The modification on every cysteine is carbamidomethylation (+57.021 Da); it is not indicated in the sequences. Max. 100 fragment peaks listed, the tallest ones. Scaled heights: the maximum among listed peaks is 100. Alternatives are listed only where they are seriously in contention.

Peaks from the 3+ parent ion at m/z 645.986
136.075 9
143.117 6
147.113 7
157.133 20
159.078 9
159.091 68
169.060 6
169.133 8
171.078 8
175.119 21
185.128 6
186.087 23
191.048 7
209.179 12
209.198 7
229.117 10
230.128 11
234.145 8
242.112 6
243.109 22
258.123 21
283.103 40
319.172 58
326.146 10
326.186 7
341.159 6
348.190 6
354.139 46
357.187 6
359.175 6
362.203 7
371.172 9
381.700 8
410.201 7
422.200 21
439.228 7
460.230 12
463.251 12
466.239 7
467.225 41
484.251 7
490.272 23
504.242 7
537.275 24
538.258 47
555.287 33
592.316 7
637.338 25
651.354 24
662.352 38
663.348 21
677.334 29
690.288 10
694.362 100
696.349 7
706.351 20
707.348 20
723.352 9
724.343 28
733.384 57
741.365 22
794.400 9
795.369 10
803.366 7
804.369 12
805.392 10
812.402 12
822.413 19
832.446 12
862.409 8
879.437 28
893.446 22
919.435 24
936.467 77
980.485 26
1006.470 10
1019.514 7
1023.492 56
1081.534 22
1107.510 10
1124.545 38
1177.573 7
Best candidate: QGNALAWATSGGQGFK(+43.01)GSR
Estimated confidence: high, 90%
Mods: carbamylation on K16
Formula: C82H126N28O27
Theoretical neutral mass: 1934.9347 Da
Explained intensity: 67%
Backbone bonds with an ion: 15 of 18
Neutral mass: 1934.936 Da
Residues the ladder does not order: Q1-G2, N3-A4, G17-S18
Annotated peaks: 157.13 (internal AL-CO), 159.09 (imm W), 169.06 (b2-NH3), 175.12 (y1), 185.13 (internal AL), 186.09 (b2), 230.13 (internal AW-CO), 243.11 (internal GNA), 258.12 (internal AW), 283.10 (b3-NH3), 319.17 (y3), 354.14 (b4-NH3), 371.17 (b4), 466.24 (b5-H2O), 467.23 (b5-NH3), 484.25 (b5), 490.27 (y4), 537.28 (b6-H2O), 538.26 (b6-NH3), 555.29 (b6), 637.34 (y5), 677.33 (y6-NH3), 694.36 (y6), 723.35 (b7-H2O), 724.34 (b7-NH3), 741.37 (b7), 794.40 (b8-H2O), 795.37 (b8-NH3), 805.39 (y7-NH3), 812.40 (b8), 822.41 (y7), 862.41 (y8-NH3), 879.44 (y8), 919.44 (y9-NH3), 936.47 (y9), 1006.47 (y10-NH3), 1023.49 (y10), 1107.51 (y11-NH3), 1124.55 (y11), 1177.57 (y12-H2O)

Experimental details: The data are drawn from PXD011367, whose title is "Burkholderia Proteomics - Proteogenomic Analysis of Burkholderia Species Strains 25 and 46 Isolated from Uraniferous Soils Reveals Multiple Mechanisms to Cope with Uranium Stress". The sample is from Burkholderia sp. H5.7(2011). Conditions of this sample: strain: SRS-46; genome: SAMN08567954; material: cells; treatment: untreated (no uranium); dose: 0 µM uranium; time: 1 day; medium: 4 M medium with 0.04% yeast extract. The proteins were cleaved with trypsin. MS/MS acquired on Q Exactive.